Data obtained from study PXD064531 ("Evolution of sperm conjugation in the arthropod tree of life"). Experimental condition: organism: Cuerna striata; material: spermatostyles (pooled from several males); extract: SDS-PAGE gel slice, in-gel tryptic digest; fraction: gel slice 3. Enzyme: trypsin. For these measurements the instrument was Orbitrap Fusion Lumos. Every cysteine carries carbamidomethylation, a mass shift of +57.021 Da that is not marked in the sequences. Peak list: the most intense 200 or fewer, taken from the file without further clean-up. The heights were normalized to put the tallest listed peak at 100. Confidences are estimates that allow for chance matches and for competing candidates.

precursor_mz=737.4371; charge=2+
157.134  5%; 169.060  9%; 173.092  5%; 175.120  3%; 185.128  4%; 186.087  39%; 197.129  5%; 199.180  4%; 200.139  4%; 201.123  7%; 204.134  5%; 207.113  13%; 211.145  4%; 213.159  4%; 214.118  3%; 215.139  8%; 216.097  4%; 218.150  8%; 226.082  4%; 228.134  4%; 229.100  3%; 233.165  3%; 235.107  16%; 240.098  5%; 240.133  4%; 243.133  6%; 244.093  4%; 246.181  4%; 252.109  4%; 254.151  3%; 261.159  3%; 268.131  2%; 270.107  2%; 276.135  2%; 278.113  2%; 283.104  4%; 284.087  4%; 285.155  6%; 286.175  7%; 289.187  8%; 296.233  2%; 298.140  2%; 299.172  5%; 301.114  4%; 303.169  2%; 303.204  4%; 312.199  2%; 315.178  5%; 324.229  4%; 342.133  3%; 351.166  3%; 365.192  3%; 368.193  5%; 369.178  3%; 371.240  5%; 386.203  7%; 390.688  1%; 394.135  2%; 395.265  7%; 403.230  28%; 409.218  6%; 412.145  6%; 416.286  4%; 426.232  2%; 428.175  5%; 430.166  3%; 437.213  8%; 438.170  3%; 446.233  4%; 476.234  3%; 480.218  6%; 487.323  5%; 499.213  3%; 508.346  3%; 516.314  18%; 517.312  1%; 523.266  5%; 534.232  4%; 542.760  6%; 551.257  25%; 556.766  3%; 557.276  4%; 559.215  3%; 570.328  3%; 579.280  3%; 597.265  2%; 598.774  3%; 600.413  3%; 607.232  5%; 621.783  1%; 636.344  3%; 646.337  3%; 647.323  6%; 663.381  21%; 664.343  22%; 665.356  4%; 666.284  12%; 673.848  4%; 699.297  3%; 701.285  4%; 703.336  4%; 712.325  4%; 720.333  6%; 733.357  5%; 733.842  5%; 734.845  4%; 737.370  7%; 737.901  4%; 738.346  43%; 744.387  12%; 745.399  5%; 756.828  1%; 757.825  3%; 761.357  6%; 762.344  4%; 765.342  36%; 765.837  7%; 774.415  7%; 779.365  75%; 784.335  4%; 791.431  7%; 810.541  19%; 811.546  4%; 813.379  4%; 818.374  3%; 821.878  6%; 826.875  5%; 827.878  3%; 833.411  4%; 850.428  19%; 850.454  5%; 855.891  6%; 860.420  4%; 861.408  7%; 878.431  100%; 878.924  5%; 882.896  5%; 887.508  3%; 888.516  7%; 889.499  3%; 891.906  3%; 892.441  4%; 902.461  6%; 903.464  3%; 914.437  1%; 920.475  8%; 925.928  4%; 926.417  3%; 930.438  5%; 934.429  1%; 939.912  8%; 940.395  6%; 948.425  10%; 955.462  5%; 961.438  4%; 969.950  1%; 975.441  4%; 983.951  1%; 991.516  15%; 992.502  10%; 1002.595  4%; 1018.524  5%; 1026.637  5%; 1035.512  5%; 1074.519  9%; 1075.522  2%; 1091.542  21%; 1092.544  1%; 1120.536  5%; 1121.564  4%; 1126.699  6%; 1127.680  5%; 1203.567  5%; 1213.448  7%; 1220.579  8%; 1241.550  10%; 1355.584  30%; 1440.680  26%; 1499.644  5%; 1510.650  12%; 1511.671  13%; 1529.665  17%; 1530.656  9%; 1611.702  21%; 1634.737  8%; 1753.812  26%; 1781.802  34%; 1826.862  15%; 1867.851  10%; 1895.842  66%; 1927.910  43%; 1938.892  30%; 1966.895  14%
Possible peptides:
#1 YALTNTPLIAIVGK (90%)
Chemical formula: C69H116N16O19 | Theoretical neutral mass: 1472.8603 Da | Mass error: -0.4 ppm | Bond coverage: 8 of 13 | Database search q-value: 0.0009 | Precursor neutral mass: 1472.860 Da | Order not fixed by the main ion series: Y1-A2, T4-T6, P7-L8, G13-K14
Peak annotations:
mz,ion
204.134,y2
207.113,a2
235.107,b2
286.175,y3-NH3
303.204,y3
416.286,y4
487.323,y5
600.413,y6
810.541,y8
811.546,y8 13C
1126.699,y11
Probably co-isolated: LGEHNIDVLEGNEQFINAAK, charge 3, m/z 737.71; its peaks: y2 218.150, y3 289.187, y4 403.230, b4 437.213, y5 516.314, b5 551.257, y6 663.381, b6 664.343, b7 779.365, b8 878.431, b9 991.516, y10 1091.542